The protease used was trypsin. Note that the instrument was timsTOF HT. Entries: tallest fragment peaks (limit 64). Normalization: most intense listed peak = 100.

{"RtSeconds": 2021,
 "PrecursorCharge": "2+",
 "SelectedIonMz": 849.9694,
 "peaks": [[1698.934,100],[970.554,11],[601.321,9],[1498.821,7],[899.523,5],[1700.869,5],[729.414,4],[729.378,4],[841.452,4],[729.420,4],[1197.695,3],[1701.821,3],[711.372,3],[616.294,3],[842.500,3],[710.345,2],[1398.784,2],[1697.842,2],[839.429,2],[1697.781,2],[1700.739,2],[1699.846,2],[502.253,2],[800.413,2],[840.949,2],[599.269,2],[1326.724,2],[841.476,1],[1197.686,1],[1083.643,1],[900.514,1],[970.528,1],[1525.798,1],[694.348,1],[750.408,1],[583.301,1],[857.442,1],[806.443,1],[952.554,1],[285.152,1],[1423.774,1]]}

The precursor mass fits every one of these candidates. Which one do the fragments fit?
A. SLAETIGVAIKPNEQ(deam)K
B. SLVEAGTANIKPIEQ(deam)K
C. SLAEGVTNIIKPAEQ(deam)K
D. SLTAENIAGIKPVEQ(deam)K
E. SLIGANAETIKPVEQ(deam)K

D = SLTAENIAGIKPVEQ(deam)K.

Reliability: confident, 98%
Fragment ions: y_5 at 601.321; y_6 at 729.414; y_7 at 842.500; y_8 at 899.523; y_9 at 970.554; y_10 at 1083.643; y_11 at 1197.686; y_12 at 1326.724; y_14 at 1498.821; y_15^2 at 806.443; b_5 at 502.253; b_6 at 616.294; b_7 at 729.378; b_8 at 800.413; b_9 at 857.442; b_10 at 970.528; b_14 at 1423.774; y_5-18 at 583.301; y_9-18 at 952.554; b_6-17 at 599.269; b_7-18 at 711.372; b_9-18 at 839.429; parent-18^2 at 840.949; parent-17^2 at 841.452; parent at 1698.934